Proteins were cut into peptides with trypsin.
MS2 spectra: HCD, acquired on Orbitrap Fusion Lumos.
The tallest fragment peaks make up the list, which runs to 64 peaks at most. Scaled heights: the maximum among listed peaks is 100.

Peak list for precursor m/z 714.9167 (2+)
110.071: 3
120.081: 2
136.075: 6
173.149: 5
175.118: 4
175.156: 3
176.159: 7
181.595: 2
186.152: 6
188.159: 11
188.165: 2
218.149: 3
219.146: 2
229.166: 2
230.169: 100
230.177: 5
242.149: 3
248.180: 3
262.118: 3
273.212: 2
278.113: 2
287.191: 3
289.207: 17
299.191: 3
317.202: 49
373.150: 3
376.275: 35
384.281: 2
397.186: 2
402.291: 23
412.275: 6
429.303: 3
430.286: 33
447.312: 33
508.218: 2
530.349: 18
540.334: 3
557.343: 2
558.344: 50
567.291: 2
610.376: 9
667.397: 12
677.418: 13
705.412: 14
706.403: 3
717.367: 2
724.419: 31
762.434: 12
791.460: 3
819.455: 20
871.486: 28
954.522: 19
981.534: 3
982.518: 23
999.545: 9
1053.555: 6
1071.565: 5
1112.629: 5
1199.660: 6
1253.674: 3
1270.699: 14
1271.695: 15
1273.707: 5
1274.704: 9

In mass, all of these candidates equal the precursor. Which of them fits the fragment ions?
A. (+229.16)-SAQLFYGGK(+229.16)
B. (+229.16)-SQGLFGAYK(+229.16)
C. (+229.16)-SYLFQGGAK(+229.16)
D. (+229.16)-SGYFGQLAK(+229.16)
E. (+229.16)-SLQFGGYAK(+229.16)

E, sequence (+229.16)-SLQFGGYAK(+229.16).

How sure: very strong
Annotation: imm F = 120.081, imm Y = 136.075, intact tag = 230.169, internal LQ = 242.149, internal FGG = 262.118, internal GGY = 278.113, a1 = 289.207, b1 = 317.202, y1 = 376.275, a2 = 402.291, b2-H2O = 412.275, y2-H2O = 429.303, b2 = 430.286, y2 = 447.312, a3 = 530.349, b3-H2O = 540.334, b3 = 558.344, y3 = 610.376, y4 = 667.397, a4 = 677.418, b4 = 705.412, prec-NH3++ = 706.403, y5 = 724.419, b5 = 762.434, a6 = 791.460, b6 = 819.455, y6 = 871.486, a7 = 954.522, b7 = 982.518, y7 = 999.545, b8 = 1053.555, y8 = 1112.629